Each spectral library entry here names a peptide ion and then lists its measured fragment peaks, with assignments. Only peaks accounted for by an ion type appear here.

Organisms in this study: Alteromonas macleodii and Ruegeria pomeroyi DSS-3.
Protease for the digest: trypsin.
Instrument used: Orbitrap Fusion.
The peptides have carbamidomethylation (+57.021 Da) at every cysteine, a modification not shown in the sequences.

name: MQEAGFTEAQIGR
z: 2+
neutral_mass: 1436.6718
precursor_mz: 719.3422
peakList:
  158.0921: 3  # y1-17
  173.0921: 4  # int(EA-28)
  175.1187: 17  # y1
  183.0762: 3  # int(EA-18)
  200.1027: 4  # int(AQ)
  201.0865: 4  # int(EA)
  230.1125: 5  # int(QE-28)
  232.1116: 6  # a2
  232.1400: 22  # y2
  240.0977: 7  # int(QE-18)
  243.0795: 33  # b2-17
  258.1082: 21  # int(QE)
  260.1060: 84  # b2
  302.1349: 3  # int(TEA)
  311.1339: 5  # int(QEA-18)
  329.1453: 15  # int(QEA)
  345.2236: 14  # y3
  361.1534: 3  # a3
  371.1391: 3  # b3-18
  372.1202: 9  # b3-17
  389.1480: 38  # b3
  430.1907: 3  # int(TEAQ)
  443.1554: 4  # b4-17
  460.1844: 5  # b4
  473.2822: 9  # y4
  544.3195: 37  # y5
  644.8160: 9  # y12-18^2
  673.3622: 26  # y6
  774.4092: 58  # y7
  921.4788: 29  # y8
  960.4938: 3  # y9-18
  961.4812: 3  # y9-17
  978.4986: 97  # y9
  1031.5228: 3  # y10-18
  1032.5123: 3  # y10-17
  1049.5358: 80  # y10
  1160.5669: 15  # y11-18
  1178.5789: 100  # y11
  1289.6176: 10  # y12-17
  1306.6439: 4  # y12
Confidence: 0.99

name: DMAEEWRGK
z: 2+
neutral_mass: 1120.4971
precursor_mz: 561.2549
peakList:
  159.0912: 6  # W immonium
  173.0921: 11  # int(AE-28)
  175.0887: 4  # int(MA-28)
  201.0863: 19  # int(AE)
  203.0844: 3  # int(MA)
  204.1338: 10  # y2
  219.0795: 100  # a2
  247.0743: 65  # b2
  318.1114: 16  # b3
  330.1293: 5  # int(AEE)
  360.2354: 8  # y3
  393.6982: 7  # y6-18^2
  438.2220: 18  # y7^2
  503.7422: 7  # y8^2
  504.2442: 7  # y8^2+i
  529.2883: 5  # y4-17
  546.3142: 43  # y4
  657.3451: 5  # y5-18
  658.3299: 5  # y5-17
  675.3564: 38  # y5
  786.3861: 6  # y6-18
  804.3988: 51  # y6
  857.4258: 5  # y7-18
  875.4350: 72  # y7
Confidence: 0.99

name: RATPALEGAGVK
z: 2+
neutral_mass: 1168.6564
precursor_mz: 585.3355
peakList:
  169.0969: 14  # int(PA)
  186.0871: 7  # int(GAG)
  246.1805: 18  # y2
  303.2033: 29  # y3
  329.1931: 9  # b3
  370.2089: 17  # b7^2
  374.2400: 10  # y4
  398.7188: 38  # b8^2
  431.2619: 28  # y5
  434.2392: 10  # b9^2
  497.2839: 27  # b5
  560.3054: 7  # y6
  576.3290: 14  # prec-18^2
  576.8243: 27  # prec-17^2
  582.3756: 10  # a6
  610.3672: 31  # b6
  711.4131: 13  # a7
  739.4094: 35  # b7
  796.4306: 43  # b8
  839.4705: 30  # a9
  841.4821: 10  # y9
  867.4700: 21  # b9
  896.4948: 20  # a10
  907.4573: 15  # b10-17
  924.4886: 100  # b10
  995.5640: 57  # a11
  1023.5587: 32  # b11
Confidence: 0.99